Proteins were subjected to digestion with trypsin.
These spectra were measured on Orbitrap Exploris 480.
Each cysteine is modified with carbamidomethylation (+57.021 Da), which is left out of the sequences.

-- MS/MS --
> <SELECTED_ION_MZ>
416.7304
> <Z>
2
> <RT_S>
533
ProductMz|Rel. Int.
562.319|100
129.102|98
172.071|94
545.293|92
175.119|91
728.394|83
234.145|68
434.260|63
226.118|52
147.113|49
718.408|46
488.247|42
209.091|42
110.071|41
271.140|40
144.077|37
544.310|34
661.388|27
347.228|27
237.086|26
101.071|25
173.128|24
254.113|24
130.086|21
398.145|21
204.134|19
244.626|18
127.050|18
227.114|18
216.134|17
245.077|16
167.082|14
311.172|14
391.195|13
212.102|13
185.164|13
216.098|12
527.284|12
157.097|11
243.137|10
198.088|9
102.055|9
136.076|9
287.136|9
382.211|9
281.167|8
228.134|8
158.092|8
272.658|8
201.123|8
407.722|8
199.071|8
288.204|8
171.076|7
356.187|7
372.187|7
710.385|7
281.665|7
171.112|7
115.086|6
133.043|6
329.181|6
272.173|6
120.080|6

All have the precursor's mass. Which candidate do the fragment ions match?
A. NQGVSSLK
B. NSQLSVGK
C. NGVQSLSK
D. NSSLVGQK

Answer: C
Per candidate, the matched b and y ions number 4 for A, 3 for B, 10 for C and 3 for D.

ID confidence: firm
Peak assignments:
562.319  y5
129.102  y1-H2O
172.071  b2
545.293  y5-NH3
234.145  y2
434.260  y4
147.113  y1
718.408  y7
271.140  b3
144.077  a2
544.310  y5-H2O
661.388  y6
347.228  y3
101.071  imm(Q)
173.128  int(SL-CO)
254.113  b3-NH3
130.086  y1-NH3
216.134  y2-H2O
311.172  int(QSL-H2O)
216.098  int(QS)
157.097  int(GV)
198.088  int(QS-H2O)
228.134  int(VQ)
272.658  y5-H2O++
201.123  int(SL)
407.722  parent-H2O++
372.187  int(GVQS)
281.665  y5++
329.181  int(QSL)